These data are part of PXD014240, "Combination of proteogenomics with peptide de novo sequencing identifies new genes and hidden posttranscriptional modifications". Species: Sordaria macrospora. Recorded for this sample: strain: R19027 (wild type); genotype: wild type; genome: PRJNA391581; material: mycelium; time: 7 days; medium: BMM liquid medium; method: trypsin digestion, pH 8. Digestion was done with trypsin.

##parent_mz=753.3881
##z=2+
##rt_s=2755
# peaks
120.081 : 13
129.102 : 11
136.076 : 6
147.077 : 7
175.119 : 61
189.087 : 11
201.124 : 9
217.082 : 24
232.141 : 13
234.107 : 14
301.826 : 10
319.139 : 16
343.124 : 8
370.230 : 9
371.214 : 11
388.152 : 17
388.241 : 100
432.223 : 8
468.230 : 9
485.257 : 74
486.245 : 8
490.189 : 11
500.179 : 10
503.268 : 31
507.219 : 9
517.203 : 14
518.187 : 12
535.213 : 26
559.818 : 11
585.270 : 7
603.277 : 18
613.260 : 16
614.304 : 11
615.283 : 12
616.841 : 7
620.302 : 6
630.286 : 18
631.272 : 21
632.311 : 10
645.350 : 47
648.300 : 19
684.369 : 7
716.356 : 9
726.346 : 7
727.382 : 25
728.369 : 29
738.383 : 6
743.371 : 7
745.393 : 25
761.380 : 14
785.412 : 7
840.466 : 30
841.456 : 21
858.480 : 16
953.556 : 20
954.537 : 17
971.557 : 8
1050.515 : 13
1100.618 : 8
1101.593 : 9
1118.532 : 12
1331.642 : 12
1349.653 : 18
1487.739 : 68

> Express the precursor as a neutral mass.
(m/z − 1.00728) × 2 = 1504.762 Da.

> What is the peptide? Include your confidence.
SEGNFLILEN[+0.9840]GRR
How sure: 0.99
Next best: none in contention

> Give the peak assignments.
388.241 is y3, 485.257 is y4-H2O, 175.119 is y1, 645.350 is y11++, 503.268 is y4, 840.466 is y7-H2O, 728.369 is y6-NH3, 535.213 is b5, 727.382 is y6-H2O, 745.393 is y6, 217.082 is b2, 631.272 is b6-NH3, 841.456 is y7-NH3, 953.556 is y8-H2O, 648.300 is b6, 630.286 is b6-H2O, 954.537 is y8-NH3, 858.480 is y7, 319.139 is int GNF, 761.380 is b7, 517.203 is b5-H2O, 120.081 is imm. F, 518.187 is b5-NH3, 1331.642 is b12, 1118.532 is b10, 615.283 is y5-NH3, 614.304 is y5-H2O, 189.087 is a2, 371.214 is y3-NH3, 559.818 is y9++, 632.311 is y5, 1101.593 is y9-NH3, 507.219 is a5, 370.230 is y3-H2O, 486.245 is y4-NH3, 1100.618 is y9-H2O, 971.557 is y8, 432.223 is int GNFL, 743.371 is b7-H2O, 616.841 is y10++, 620.302 is a6